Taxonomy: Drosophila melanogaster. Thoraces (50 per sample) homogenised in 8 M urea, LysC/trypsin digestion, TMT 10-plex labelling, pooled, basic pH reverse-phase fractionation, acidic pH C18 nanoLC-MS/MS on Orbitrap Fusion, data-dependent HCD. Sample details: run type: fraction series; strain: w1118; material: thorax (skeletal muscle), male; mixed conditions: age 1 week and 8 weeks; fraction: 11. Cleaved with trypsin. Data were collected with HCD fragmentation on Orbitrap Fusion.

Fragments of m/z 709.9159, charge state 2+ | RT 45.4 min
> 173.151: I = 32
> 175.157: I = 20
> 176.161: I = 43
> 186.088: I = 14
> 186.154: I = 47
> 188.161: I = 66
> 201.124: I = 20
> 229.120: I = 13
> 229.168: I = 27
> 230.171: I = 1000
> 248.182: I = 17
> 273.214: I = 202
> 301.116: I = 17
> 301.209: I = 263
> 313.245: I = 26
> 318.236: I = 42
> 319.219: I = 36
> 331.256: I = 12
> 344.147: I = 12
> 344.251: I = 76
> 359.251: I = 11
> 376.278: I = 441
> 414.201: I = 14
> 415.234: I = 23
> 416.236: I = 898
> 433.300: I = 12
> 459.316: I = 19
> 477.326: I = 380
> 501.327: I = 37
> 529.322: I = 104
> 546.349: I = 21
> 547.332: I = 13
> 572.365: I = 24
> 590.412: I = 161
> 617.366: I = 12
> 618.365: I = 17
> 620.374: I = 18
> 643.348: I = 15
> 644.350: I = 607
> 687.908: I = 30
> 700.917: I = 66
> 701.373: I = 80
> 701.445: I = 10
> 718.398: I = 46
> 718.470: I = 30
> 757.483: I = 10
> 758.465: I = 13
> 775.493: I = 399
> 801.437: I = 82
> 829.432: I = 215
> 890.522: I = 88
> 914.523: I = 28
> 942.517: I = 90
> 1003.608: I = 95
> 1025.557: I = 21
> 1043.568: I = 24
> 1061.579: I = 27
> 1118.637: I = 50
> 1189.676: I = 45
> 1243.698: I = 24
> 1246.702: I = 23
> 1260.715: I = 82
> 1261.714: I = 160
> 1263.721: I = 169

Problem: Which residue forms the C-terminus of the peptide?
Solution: It is lysine (K).

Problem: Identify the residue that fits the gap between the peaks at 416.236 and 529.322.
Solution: A residue mass of 113.084, that of leucine or isoleucine (L/I), matches the observed gap of 113.086.

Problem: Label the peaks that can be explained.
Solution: 186.088 int(GQ); 201.124 int(DL-CO); 229.120 int(DL); 230.171 whole tag; 273.214 a1; 301.116 int(DGQ); 301.209 b1; 344.147 int(DLD); 359.251 y1-NH3; 376.278 y1; 414.201 int(LDGQ); 416.236 b2; 459.316 y2-H2O; 477.326 y2; 501.327 a3; 529.322 b3; 590.412 y3; 644.350 b4; 700.917 prec-H2O++; 701.373 b5; 701.445 y4-NH3; 718.470 y4; 757.483 y5-H2O; 758.465 y5-NH3; 775.493 y5; 801.437 a6; 829.432 b6; 890.522 y6; 914.523 a7; 942.517 b7; 1003.608 y7; 1025.557 b8-H2O; 1043.568 b8; 1118.637 y8

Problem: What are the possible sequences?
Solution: (tmt)-ADLDGQLTK(tmt)
Conf.: very strong
Competing matches: none found